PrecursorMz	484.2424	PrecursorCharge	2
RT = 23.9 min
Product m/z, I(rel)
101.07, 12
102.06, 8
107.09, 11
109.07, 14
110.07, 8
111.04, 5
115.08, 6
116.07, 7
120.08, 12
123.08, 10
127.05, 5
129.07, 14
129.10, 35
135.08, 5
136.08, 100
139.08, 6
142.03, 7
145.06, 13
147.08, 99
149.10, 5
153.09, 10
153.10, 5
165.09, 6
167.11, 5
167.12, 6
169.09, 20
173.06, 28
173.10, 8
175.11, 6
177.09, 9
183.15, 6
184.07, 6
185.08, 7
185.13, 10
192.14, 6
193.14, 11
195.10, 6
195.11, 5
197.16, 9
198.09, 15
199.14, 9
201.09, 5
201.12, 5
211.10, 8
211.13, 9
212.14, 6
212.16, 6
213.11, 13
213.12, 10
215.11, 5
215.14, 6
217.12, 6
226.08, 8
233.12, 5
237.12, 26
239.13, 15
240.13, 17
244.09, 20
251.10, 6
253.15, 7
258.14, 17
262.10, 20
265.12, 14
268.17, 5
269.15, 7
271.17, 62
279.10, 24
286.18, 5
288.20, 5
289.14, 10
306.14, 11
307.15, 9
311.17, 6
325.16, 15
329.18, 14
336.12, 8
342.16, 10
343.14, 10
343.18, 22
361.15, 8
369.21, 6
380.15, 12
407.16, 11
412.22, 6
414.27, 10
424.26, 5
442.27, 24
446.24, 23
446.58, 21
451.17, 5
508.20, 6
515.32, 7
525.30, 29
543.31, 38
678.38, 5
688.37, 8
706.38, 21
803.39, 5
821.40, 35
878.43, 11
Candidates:
- KEALTYDGA | 99%
PTMs: none | Chemical formula: C42H66N10O16 | Calculated mass: 966.4658 Da | Precursor error: +4.6 ppm | Matched intensity: 43% | Cleavages seen: 7 of 8 | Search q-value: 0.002 | Precursor neutral mass: 966.470 Da | Order not fixed by the main ion series: K1-E2
Assigned peaks:
147.08: y2
262.10: y3
258.14: b2
329.18: b3
442.27: b4
543.31: b5
706.38: b6
821.40: b7
878.43: b8
129.07: y2-H2O
244.09: y3-H2O
407.16: y4-H2O
508.20: y5-H2O
240.13: b2-H2O
311.17: b3-H2O
424.26: b4-H2O
213.12: b4-NH3^2
525.30: b5-H2O
688.37: b6-H2O
803.39: b7-H2O
414.27: a4
515.32: a5
678.38: a6
268.17: internal ALT-H2O
286.18: internal ALT
336.12: internal YDG
380.15: internal TYD
102.06: imm. E
136.08: imm. Y

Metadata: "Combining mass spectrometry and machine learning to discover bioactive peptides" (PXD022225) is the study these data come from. Origin (species): Mus musculus. Sample details: material: brain; strain: C57BL/KS; genotype: Lepr db/+; health: lean control; time: age 15 weeks. Protease treatment was omitted before the peptides were measured. Ion dissociation was performed by HCD.